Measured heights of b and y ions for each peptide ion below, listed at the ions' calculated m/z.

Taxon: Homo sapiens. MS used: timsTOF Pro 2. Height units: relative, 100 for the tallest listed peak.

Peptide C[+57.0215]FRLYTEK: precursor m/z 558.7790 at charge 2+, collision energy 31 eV
841.403; 100 (b6),
970.445; 62 (b7),
577.292; 38 (b4),
540.266; 31 (y4),
377.203; 28 (y3),
740.355; 28 (b5),
464.207; 25 (b3),
653.350; 23 (y5),
809.452; 23 (y6),
308.106; 19 (b2),
276.155; 16 (y2),
956.520; 12 (y7)

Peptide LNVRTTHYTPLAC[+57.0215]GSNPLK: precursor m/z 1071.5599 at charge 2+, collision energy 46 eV
1157.598; 100 (y11),
685.399; 89 (b6),
1056.551; 66 (y10),
1367.743; 46 (b12),
1086.569; 32 (b9)

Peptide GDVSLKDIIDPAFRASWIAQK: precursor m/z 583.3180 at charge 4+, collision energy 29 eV
637.854; 100 (y11(2+)),
695.367; 79 (y12(2+)),
751.909; 42 (y13(2+)),
553.809; 39 (y9(2+)),
959.542; 34 (y8),
359.156; 32 (b4),
715.362; 21 (b7),
828.446; 18 (b8)